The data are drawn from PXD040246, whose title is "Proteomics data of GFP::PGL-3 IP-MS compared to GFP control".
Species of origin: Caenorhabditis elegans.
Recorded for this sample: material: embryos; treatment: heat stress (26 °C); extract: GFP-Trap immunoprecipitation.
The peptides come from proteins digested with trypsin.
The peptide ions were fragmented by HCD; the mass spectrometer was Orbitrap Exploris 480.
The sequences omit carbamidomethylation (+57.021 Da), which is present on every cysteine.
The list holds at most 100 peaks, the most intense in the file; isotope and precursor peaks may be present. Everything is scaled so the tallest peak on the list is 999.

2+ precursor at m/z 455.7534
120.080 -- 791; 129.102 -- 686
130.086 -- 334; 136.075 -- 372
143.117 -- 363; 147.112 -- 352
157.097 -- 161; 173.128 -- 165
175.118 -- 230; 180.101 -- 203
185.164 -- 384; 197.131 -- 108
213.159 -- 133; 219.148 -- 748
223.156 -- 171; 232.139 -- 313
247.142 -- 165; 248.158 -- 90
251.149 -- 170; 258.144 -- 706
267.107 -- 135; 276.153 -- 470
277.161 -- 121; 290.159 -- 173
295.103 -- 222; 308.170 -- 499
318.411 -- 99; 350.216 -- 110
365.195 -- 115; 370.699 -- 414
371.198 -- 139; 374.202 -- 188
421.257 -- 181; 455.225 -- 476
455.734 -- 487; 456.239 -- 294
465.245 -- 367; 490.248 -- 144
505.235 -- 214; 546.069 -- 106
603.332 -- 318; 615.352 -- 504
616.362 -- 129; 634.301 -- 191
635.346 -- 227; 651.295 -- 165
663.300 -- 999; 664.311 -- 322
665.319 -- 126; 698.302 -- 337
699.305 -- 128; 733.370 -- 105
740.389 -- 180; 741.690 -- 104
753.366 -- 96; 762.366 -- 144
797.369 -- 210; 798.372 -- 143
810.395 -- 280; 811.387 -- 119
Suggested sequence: AVHIVDEK, secure
Modifications: none
Theoretical neutral mass: 909.4920 Da
Protein match: RRM domain-containing protein (nono-1, B3GWA1)
Position in protein: 218-225
Precursor neutral mass: 909.492 Da
Fragment annotation: 147.112 y(1), 276.153 y(2), 490.248 y(4), 603.332 y(5), 740.389 y(6), 370.699 y(6)^2+, 308.170 b(3), 421.257 b(4), 635.346 b(6), 129.102 y(1)-H2O, 130.086 y(1)-NH3, 258.144 y(2)-H2O, 290.159 b(3)-H2O, 143.117 a(2), 350.216 internal VHI, 465.245 internal HIVD, 371.198 y(6)^2+ isotope